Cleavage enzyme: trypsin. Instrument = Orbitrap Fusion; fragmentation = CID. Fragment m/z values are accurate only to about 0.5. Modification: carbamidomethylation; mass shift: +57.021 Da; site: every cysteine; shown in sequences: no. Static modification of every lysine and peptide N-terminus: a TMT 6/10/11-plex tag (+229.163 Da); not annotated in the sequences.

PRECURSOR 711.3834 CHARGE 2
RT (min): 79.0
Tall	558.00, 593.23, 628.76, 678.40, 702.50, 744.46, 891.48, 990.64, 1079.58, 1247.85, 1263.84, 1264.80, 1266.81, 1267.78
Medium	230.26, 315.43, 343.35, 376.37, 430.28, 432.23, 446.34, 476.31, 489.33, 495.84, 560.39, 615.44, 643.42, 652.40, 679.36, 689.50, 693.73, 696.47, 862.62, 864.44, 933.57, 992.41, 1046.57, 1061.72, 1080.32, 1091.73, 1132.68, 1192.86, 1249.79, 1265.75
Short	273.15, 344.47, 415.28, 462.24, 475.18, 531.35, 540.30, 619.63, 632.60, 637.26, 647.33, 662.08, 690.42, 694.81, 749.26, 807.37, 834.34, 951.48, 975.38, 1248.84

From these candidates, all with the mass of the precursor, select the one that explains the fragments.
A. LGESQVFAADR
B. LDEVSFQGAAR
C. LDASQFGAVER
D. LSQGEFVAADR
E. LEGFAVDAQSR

LSQGEFVAADR, labeled D. b and y ions matched in the spectrum: 10 for A, 4 for B, 8 for C, 18 for D and 4 for E.

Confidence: firm
Annotated peaks: 432.23 -> y4 | 531.35 -> y5 | 678.40 -> y6 | 807.37 -> y7 | 864.44 -> y8 | 992.41 -> y9 | 1079.58 -> y10 | 343.35 -> b1 | 430.28 -> b2 | 615.44 -> b4 | 744.46 -> b5 | 891.48 -> b6 | 990.64 -> b7 | 1061.72 -> b8 | 1132.68 -> b9 | 273.15 -> y2-NH3 | 415.28 -> y4-NH3 | 315.43 -> a1 | 702.50 -> precursor-H2O++